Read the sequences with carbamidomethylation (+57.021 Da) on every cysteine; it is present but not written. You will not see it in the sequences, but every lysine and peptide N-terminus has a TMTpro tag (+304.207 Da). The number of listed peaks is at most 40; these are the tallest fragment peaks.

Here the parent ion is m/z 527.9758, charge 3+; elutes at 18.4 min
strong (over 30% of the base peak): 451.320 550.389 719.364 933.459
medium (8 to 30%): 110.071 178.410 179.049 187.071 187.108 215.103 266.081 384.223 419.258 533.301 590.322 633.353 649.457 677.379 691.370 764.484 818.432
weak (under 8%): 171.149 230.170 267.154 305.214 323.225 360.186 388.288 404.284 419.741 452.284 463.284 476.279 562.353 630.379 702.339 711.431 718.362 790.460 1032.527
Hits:
* NGGGEVDVVK, probability 0.99
Molecular formula: C56[13C]14H118N14[15N]4O22
Calculated mass: 1580.9019 Da
Precursor error: +2.3 ppm
Matched intensity: 76%
Bond coverage: 9 of 9
Source protein: N-myc-interactor (NMI, Q13287)
Protein positions: 285-294
Organism: Homo sapiens
Precursor neutral mass: 1580.906 Da
Labelled peaks:
451.32	y1
550.39	y2
649.46	y3
764.48	y4
419.26	b1
476.28	b2
533.30	b3
590.32	b4
719.36	b5
818.43	b6
933.46	b7
1032.53	b8
702.34	b5-NH3
691.37	a5
187.07	int. GE
187.11	int. VD-CO
215.10	int. VD
305.21	tag ion

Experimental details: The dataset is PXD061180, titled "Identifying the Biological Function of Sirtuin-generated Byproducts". Source organism: Homo sapiens. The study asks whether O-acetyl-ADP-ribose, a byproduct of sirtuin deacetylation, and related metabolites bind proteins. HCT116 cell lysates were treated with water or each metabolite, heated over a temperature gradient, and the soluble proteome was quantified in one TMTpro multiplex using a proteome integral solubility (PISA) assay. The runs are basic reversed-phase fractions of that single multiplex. Recorded for this sample: strain: HCT116; material: cell lysate; extract: soluble fraction after 48-58 °C heat gradient; multiplexed treatments: water control, O-acetyl-ADP-ribose, ADP-ribose, nicotinamide, NAD, AMP (1 mM each). Cleavage enzyme: trypsin. The instrument was Orbitrap Fusion Lumos, and the fragmentation method was HCD.